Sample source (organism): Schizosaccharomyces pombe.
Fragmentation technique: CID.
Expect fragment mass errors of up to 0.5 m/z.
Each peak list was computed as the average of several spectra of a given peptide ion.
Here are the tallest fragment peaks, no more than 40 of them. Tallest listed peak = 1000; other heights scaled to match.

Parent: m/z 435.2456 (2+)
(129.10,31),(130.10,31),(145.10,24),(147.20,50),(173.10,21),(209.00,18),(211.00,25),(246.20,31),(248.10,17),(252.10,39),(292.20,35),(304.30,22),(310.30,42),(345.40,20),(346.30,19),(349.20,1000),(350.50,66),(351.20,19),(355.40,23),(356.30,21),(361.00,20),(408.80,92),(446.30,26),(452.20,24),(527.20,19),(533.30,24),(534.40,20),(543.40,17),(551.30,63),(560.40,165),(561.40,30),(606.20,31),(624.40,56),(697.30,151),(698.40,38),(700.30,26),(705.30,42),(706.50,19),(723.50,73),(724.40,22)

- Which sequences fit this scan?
  TAHNTVVK (confident)

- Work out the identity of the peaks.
  147.20 (y1) | 246.20 (y2) | 345.40 (y3) | 446.30 (y4) | 560.40 (y5) | 697.30 (y6) | 349.20 (y6++) | 173.10 (b2) | 310.30 (b3) | 624.40 (b6) | 723.50 (b7) | 129.10 (y1-H2O) | 130.10 (y1-NH3) | 292.20 (b3-H2O) | 705.30 (b7-H2O) | 145.10 (a2) | 561.40 (y5 iso1) | 698.40 (y6 iso1) | 724.40 (b7 iso1)

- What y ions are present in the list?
  y1, y2, y3, y4, y5 and y6.

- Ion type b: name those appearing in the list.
  b2, b3, b6 and b7.